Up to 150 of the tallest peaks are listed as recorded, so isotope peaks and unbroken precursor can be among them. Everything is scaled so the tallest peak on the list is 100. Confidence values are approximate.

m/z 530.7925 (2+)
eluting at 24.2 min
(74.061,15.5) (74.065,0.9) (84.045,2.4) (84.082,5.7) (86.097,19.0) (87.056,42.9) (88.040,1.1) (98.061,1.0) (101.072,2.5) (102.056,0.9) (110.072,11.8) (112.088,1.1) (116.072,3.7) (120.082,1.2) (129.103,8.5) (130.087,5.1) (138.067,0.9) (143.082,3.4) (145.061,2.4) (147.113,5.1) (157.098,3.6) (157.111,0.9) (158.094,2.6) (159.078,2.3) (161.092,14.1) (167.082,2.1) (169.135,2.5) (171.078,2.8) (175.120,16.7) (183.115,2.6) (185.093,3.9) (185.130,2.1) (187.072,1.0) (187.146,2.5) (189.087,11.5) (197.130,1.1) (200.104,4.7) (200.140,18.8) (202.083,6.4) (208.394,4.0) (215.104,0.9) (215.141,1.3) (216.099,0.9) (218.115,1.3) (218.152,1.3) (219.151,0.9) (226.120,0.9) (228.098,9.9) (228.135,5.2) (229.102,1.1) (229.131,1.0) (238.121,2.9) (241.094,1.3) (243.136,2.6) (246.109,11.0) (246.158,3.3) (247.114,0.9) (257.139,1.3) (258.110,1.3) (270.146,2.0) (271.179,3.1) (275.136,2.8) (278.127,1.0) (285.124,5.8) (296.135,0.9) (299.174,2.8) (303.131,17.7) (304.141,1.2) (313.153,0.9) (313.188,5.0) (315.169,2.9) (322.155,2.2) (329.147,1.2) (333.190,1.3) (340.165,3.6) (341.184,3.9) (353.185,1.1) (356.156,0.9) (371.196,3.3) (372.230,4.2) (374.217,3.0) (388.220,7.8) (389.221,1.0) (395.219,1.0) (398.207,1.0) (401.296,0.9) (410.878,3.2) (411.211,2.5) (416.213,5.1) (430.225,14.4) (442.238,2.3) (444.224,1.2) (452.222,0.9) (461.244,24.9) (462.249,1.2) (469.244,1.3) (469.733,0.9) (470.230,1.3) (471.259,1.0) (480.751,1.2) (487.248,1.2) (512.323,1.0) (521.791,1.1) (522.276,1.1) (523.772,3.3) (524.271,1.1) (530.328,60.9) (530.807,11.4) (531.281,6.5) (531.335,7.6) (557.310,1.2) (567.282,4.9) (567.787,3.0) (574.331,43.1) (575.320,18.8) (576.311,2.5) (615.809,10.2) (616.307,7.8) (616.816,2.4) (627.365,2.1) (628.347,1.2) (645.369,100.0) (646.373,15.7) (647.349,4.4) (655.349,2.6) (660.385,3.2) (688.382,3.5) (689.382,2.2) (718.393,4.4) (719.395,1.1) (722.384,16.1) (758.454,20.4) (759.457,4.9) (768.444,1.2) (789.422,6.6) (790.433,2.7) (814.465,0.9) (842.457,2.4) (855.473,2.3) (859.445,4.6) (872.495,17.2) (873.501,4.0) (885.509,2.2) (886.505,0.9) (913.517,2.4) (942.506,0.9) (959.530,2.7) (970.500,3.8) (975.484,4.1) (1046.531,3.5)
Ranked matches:
- TSNIALSQAR	secure, 99%
Formula: C43H77N15O16; Calculated monoisotopic mass: 1059.5673 Da; Precursor error: +3.0 ppm; Explained intensity: 55%; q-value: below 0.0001; Residues whose order the peaks leave open: none
Annotation:
  175.12 y1
  246.16 y2
  374.22 y3
  461.24 y4
  574.33 y5
  645.37 y6
  758.45 y7
  872.50 y8
  959.53 y9
  189.09 b2
  303.13 b3
  416.21 b4
  487.25 b5
  158.09 y1-NH3
  229.13 y2-NH3
  444.22 y4-NH3
  557.31 y5-NH3
  627.37 y6-H2O
  628.35 y6-NH3
  855.47 y8-NH3
  942.51 y9-NH3
  471.26 y9-H2O^2
  171.08 b2-H2O
  285.12 b3-H2O
  398.21 b4-H2O
  469.24 b5-H2O
  470.23 b5-NH3
  74.06 a1
  161.09 a2
  275.14 a3
  388.22 a4
  521.79 prec-H2O^2
  522.28 prec-NH3^2
  185.13 internal IA
  200.10 internal QA
  200.14 internal NI-CO
  202.08 internal SN
  216.10 internal SQ
  228.14 internal NI
  299.17 internal NIA
  315.17 internal SNI
  84.05 imm Q-NH3
  86.10 imm L/I
  87.06 imm N
  101.07 imm Q
  112.09 imm R-NH3
  389.22 a4 13C
  462.25 y4 13C
  646.37 y6 13C
  759.46 y7 13C
  873.50 y8 13C

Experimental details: Sample species: Burkholderia sp. H5.7(2011). Conditions of this sample: strain: SRS-46; genome: SAMN08567954; material: cells; treatment: untreated (no uranium); dose: 0 µM uranium; time: 1 day; medium: 4 M medium with 0.04% yeast extract. The digest was prepared with trypsin. Analysis was carried out on Q Exactive.